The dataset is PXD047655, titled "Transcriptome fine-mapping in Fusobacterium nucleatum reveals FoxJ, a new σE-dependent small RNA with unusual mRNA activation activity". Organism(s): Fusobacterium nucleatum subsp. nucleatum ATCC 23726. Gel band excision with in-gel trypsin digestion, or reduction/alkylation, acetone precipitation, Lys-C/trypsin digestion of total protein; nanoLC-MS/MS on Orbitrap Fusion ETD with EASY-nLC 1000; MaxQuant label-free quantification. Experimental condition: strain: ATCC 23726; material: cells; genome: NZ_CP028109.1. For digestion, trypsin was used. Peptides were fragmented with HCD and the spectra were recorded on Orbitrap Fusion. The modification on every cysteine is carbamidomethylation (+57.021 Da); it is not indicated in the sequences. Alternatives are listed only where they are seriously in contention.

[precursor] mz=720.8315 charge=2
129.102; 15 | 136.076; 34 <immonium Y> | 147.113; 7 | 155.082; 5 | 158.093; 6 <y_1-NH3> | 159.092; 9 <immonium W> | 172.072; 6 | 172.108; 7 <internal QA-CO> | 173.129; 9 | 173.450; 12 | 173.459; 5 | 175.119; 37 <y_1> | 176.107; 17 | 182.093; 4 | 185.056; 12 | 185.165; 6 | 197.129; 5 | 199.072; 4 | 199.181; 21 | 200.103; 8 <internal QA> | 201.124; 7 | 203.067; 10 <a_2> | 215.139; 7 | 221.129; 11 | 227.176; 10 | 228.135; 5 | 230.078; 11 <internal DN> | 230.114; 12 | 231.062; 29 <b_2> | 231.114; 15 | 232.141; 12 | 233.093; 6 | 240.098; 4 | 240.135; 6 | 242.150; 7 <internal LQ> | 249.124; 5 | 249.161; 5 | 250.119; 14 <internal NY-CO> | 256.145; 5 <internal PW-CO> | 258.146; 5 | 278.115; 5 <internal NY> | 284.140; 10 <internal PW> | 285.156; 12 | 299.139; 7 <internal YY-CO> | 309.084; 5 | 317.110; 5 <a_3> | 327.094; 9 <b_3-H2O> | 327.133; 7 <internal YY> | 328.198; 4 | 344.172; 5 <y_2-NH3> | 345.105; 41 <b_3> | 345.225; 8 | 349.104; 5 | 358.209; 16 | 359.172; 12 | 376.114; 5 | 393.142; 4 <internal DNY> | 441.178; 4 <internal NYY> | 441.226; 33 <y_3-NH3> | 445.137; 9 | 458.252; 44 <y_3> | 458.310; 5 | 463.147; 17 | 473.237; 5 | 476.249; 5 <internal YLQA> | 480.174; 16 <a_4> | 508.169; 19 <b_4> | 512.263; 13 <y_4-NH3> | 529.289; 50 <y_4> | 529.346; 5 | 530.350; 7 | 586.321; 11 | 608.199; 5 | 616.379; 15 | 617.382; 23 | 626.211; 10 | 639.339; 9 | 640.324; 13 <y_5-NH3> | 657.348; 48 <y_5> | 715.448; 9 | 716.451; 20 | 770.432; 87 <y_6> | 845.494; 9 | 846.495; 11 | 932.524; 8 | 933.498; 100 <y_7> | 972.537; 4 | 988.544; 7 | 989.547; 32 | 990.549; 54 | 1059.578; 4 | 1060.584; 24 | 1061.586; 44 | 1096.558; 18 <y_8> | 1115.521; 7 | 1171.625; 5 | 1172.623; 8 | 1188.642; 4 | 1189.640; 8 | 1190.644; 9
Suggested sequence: DDNYYLQAPWR
Assignment confidence: confident, 99%
PTMs: none
Intensity explained: 51%
Backbone bonds with an ion: 8 of 10
Residues whose order the peaks leave open: P9-W10